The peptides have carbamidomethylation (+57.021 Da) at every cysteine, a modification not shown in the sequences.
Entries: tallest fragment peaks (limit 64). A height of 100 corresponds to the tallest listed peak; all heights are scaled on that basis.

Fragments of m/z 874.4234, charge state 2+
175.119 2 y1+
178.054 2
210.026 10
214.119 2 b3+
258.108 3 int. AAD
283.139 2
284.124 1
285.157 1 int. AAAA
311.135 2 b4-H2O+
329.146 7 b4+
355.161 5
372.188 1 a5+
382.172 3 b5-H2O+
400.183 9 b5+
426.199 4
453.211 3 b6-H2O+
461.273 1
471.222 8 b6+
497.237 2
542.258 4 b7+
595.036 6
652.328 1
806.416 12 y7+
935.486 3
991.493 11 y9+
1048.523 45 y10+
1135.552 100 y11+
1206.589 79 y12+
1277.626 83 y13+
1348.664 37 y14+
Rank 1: AAADAAAASGGQGM[Dioxidation]AQLVR
P(correct): 80%
Observed mass: 1746.832 Da

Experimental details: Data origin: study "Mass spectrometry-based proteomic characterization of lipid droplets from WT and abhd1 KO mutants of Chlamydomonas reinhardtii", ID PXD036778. Derived from Chlamydomonas reinhardtii. Experimental condition: material: isolated lipid droplets; treatment: nitrogen starvation; genotype: wild type. Proteolysis was carried out with trypsin. Measurements were performed with Q Exactive HF as the instrument.